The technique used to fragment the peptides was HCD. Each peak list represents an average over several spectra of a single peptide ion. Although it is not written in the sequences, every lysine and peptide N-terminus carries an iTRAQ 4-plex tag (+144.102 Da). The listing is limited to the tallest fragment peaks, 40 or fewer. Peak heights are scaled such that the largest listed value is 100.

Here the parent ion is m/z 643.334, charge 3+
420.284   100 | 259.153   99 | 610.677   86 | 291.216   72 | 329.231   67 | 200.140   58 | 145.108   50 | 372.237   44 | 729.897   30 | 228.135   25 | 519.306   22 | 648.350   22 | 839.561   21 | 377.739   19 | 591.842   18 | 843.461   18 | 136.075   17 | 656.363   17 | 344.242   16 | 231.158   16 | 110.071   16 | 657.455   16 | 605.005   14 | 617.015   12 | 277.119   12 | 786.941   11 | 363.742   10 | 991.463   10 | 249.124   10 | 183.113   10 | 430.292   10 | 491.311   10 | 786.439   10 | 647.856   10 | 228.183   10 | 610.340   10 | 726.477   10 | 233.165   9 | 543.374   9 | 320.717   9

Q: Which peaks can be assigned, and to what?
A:
y1 +K 291.216
y4 +PLR 657.455
y4 2+ 329.231
b1 +N 259.153
b2 +I 372.237
b3 +F 519.306
b4 +E 648.350
b7 +NND 991.463
y2-NH3 430.292
y3-NH3 543.374
y4-NH3 2+ 320.717
y5-H3PO4 726.477
y5-H3PO4 2+ 363.742
y6-H3PO4 839.561
y6-H3PO4 2+ 420.284
y9-H3PO4 2+ 591.842
y10-H3PO4 2+ 656.363
y11-H3PO4 2+ 729.897
y12-H3PO4 2+ 786.439
a1 231.158
a2 344.242
a3 491.311
p-H3PO4 3+ 610.677
internal FE-CO 249.124
internal FE 277.119
cleaved tag 145.108
y12-H3PO4 2+ 13C 786.941

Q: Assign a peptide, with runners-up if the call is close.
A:
#1 NIFENNDLS[+79.9663]PLRK (confidence 99%)